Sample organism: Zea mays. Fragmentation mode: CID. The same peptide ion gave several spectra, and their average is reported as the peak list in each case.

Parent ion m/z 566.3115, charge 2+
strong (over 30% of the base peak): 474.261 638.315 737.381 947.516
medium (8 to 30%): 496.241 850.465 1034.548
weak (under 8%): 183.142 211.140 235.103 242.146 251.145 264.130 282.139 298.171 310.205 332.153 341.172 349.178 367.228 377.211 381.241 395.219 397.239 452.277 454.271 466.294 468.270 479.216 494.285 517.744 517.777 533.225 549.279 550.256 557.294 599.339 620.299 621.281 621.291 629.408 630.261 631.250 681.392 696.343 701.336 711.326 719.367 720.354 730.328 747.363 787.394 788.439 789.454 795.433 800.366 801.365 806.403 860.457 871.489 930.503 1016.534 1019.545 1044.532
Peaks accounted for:
| m/z | ion |
|---|---|
| 183.142 | int(PI-CO) |
| 211.140 | int(PI) |
| 235.103 | int(FS) |
| 242.146 | int(VAA) |
| 264.130 | b3-H2O |
| 282.139 | b3 |
| 298.171 | int(SPI) |
| 310.205 | int(PIV) |
| 332.153 | y3-NH3 |
| 349.178 | y3 |
| 367.228 | a4 |
| 377.211 | b4-H2O |
| 381.241 | int(PIVA) |
| 395.219 | b4 |
| 397.239 | int(SPIV) |
| 452.277 | int(PIVAA) |
| 466.294 | a5 |
| 474.261 | y9++ |
| 479.216 | y4-NH3 |
| 494.285 | b5 |
| 496.241 | y4 |
| 517.777 | y10++ |
| 550.256 | y5-NH3 |
| 557.294 | precursor-H2O++ |
| 599.339 | int(PIVAAF) |
| 620.299 | y6-H2O |
| 621.291 | y6-NH3 |
| 638.315 | y6 |
| 719.367 | y7-H2O |
| 720.354 | y7-NH3 |
| 737.381 | y7 |
| 850.465 | y8 |
| 930.503 | y9-NH3 |
| 947.516 | y9 |
| 1016.534 | y10-H2O |
| 1034.548 | y10 |
Best candidate: PSPIVAAFSSR
Conf.: 99%
Competing matches: none found
PTMs: none
Formula: C51H82N14O15
Monoisotopic mass: 1130.6084 Da
Cleavages seen: 7 of 10
Order taken from the database: S9-R11